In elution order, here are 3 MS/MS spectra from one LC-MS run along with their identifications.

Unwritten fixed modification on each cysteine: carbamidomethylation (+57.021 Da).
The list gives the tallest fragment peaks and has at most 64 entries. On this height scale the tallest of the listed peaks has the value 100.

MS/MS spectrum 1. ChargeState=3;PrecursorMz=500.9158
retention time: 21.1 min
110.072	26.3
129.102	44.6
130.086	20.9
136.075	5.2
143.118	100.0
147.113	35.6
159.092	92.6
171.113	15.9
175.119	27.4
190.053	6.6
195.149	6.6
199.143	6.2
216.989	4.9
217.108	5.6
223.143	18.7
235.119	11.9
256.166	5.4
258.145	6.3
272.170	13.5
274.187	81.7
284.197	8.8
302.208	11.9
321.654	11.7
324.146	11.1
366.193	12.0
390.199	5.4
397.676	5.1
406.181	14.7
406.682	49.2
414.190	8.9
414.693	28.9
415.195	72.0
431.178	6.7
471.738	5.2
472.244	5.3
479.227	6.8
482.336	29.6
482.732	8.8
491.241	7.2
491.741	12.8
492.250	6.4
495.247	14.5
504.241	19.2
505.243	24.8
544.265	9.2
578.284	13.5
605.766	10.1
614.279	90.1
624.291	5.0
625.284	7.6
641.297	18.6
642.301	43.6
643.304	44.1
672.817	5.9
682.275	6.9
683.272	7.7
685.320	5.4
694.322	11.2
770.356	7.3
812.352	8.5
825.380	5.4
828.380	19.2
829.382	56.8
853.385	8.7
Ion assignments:
175.119: y1 +R
274.187: y2 +V
366.193: y6(2+)
672.817: y12(2+)
544.265: b5
770.356: b7 +PE
414.190: b8(2+) +G
614.279: b11(2+) +ERD
235.119: b4-H2O(2+)
624.291: b6-NH3
605.766: b11-NH3(2+)
Candidates, best first:
  RLGCGPEGERDVR (secure, 99%)
Intensity explained: 21%
Protein: Protein kinase C alpha type (Prkca, P20444)
Stretches of unproven order: L2-G5, P6-E7, E9-D11

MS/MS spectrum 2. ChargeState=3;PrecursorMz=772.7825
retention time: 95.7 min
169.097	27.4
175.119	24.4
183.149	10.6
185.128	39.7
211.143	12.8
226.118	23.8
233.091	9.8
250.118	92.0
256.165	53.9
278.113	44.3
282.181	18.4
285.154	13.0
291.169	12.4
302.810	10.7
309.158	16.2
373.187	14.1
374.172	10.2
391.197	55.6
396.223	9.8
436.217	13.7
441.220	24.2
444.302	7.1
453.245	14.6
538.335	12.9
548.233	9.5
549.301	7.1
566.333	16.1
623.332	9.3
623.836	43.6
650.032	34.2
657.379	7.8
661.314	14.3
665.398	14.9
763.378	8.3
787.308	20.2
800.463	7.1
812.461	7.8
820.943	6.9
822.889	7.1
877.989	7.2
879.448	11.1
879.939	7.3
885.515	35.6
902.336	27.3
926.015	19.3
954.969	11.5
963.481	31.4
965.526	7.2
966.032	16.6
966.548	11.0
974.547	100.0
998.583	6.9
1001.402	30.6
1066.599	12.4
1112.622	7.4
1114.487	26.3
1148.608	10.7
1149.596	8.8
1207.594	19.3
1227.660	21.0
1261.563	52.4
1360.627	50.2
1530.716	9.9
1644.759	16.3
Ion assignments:
175.119: y1 +R
444.302: y3 +LR
800.463: y6 +QLD
820.943: y14(2+)
926.015: y16(2+) +PL
974.547: y17(2+) +P
1066.599: y19(2+) +AL
185.128: b2 +AL
256.165: b3 +A
965.526: y17-H2O(2+)
966.032: y17-NH3(2+)
282.181: internal ALP
Candidates, best first:
  ALALPPLVVEGIEVDQLDLRR (probable, 90%)
Intensity explained: 23%
Protein: General transcription factor IIIC, polypeptide 3 (Gtf3c3, Q3TMP1)
Stretches of unproven order: A1-L2, P6-L7, V8-D15, Q16-D18, L19-R20
Another precursor seems to contribute: NYLPAINGIVFLVDCADHER, 3+, precursor 772.72. Ions: b2 278.113, b3 391.197, y3 441.220, y6 787.308, y7 902.336, y8 1001.402, y9 1114.487, y10 1261.563, y11 1360.627

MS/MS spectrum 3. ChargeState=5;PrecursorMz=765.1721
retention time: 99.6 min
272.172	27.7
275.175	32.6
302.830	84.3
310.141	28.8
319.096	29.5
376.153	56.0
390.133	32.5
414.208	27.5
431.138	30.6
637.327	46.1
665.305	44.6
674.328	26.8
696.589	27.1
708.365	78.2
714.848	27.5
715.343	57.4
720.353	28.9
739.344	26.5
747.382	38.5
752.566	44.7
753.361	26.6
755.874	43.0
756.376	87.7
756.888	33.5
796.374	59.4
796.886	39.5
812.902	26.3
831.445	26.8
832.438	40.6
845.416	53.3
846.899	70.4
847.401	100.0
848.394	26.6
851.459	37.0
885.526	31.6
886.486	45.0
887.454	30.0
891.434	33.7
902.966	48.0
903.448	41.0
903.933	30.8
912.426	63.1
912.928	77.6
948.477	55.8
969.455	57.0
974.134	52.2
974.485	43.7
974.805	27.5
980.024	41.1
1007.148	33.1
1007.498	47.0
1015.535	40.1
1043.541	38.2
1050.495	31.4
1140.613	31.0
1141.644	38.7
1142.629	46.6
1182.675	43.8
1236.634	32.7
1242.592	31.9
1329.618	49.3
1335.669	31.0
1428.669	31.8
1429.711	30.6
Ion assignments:
275.175: y2 +QK
637.327: y6
708.365: y7 +A
845.416: y8 +H
1242.592: y11 +SFY
1329.618: y12 +S
665.305: y12(2+)
1428.669: y13 +V
714.848: y13(2+)
796.374: y14(2+) +Y
846.899: y15(2+) +T
912.426: y16(2+) +M
376.153: b3 +M(ox)LD
414.208: y8-H2O(2+)
431.138: internal DAED
847.401: y15(2+) 13C
912.928: y16(2+) 13C
Candidates, best first:
  M(ox)LDAEDIVNTARPDEKAIMTYVSSFYHAFSGAQK (probable, 85%)
Intensity explained: 33%
Protein: Alpha-actinin-4 (Actn4, P57780)
Stretches of unproven order: M1-D3, A4-I18, S24-Y26, F29-A32, Q33-K34

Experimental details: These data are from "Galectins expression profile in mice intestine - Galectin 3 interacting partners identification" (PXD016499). The sample under study is from Mus musculus. Sample details: strain: C57BL/6; material: jejunum enterocytes. Digestion protease: trypsin. These are HCD spectra.